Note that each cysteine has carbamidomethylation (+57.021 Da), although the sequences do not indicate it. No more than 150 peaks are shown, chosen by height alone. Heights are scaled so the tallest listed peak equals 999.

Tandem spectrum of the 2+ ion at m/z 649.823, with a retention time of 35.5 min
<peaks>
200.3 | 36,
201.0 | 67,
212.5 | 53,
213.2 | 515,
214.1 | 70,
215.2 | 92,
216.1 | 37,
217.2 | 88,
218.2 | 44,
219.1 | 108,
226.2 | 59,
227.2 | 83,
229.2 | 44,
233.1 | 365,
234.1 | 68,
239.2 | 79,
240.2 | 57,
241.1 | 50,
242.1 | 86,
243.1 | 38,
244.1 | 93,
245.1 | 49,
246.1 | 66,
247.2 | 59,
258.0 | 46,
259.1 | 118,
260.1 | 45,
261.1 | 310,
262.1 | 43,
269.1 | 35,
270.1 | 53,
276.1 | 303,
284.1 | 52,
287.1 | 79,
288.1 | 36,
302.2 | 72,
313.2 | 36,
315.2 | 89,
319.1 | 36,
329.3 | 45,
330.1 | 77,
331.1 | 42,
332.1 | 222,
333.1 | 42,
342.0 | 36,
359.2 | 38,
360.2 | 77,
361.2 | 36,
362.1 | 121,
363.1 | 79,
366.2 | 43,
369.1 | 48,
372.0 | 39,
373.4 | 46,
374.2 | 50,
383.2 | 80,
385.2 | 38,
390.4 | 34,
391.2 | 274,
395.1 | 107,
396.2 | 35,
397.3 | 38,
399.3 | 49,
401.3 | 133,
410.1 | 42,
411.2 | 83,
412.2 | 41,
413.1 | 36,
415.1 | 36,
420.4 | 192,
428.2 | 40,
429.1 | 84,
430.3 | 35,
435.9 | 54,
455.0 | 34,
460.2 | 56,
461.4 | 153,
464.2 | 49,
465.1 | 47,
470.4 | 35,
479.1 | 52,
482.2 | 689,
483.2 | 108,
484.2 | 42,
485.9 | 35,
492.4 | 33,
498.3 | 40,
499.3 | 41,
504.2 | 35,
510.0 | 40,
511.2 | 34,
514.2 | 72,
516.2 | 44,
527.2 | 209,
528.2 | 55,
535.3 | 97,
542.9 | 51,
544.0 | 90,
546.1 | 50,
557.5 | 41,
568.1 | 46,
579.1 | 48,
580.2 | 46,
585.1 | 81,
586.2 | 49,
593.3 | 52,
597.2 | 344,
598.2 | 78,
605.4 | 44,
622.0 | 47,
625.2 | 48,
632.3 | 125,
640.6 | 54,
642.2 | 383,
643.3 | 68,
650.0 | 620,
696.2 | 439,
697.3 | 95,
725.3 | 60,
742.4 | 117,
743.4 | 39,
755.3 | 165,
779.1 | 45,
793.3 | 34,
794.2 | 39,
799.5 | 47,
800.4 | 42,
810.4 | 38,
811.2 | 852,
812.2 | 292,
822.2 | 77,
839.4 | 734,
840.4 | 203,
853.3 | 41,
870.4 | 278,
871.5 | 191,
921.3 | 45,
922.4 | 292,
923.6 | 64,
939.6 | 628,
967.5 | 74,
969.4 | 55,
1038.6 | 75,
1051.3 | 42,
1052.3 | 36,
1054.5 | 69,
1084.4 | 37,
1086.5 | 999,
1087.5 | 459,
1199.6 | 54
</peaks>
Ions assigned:
395.1: y3
482.2: y4
597.2: y5
696.2: y6
811.2: y7
939.6: y8
1086.5: y9
544.0: y9²⁺
1199.6: y10
213.2: b2
360.2: b3
793.3: y7-H2O
922.4: y8-NH3
585.1: b5-H2O
332.1: a3
396.2: y3 isotope
483.2: y4 isotope
598.2: y5 isotope
697.3: y6 isotope
812.2: y7 isotope
1087.5: y9 isotope
Assignment: VIFQDVN[+0.9840]SGYR - almost certain, 99%
Theoretical neutral mass: 1297.6303 Da
Explained intensity: 38%
Protein's organism: Bacillus subtilis

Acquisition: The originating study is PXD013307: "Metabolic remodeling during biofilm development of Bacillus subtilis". Biological source: Bacillus subtilis subsp. subtilis NCIB 3610 = ATCC 6051 = DSM 10. Conditions of this sample: strain: NCIB 3610; material: pellicle biofilm cells; time: 28 h. The proteins had been digested by trypsin. Ion dissociation was performed by HCD. MS2 resolution: low (0.5 m/z tolerance).